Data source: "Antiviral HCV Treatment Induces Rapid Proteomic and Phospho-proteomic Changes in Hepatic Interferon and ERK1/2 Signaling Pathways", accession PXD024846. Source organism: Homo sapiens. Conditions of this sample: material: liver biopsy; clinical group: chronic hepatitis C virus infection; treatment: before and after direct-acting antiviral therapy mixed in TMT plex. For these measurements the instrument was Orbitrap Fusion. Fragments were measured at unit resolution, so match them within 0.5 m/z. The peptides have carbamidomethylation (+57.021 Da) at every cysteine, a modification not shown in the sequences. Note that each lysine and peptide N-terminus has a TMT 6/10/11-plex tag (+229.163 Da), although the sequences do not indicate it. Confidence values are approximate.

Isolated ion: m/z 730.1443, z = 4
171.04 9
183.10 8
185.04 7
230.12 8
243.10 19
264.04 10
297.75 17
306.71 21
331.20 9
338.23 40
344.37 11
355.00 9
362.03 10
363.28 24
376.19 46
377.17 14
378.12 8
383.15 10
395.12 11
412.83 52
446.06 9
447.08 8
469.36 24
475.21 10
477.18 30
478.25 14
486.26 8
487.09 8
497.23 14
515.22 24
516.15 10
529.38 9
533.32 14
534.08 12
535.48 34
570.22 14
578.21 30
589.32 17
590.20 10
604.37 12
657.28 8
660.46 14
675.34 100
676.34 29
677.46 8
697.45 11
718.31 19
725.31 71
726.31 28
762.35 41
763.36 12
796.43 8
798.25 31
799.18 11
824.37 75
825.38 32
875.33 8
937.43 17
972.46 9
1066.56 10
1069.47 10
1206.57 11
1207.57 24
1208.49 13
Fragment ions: y1 +K (376.19) | y2 +T (477.18) | y3 +T (578.21) | y4 +P (675.34) | y4^2 (338.23) | y5 +S (762.35) | y6 +L (875.33) | y7 +P (972.46) | y8^2 +P (535.48) | b1 +T (331.20) | b3 +PS (515.22) | b5 +PL (725.31) | b6 +V (824.37) | b6^2 (412.83) | b7 +L (937.43) | b8 +E (1066.56) | y4-H2O (657.28) | b3-H2O (497.23) | b10-H2O (1206.57) | b11-H2O^2 (660.46) | a6 (796.43) | b13^2 or y13-H3PO4^2 (798.25) | y8 or b18-H2O^2 (1069.47) | y1 13C (377.17) | b3 13C (516.15) | y4 13C (676.34) | y5 13C (763.36) | b6 13C (825.38)
Suggested sequence: TPSPLVLEGTIEQSS[Phospho]PPLSPTTK (confidence 0.75) or TPSPLVLEGTIEQS[Phospho]SPPLSPTTK (confidence 0.15) or TPSPLVLEGT[Phospho]IEQSSPPLSPTTK (confidence 0.10)
From protein: Lymphocyte-specific protein 1 (LSP1, P33241); Position in protein: 175-197; Precursor neutral mass: 2916.548 Da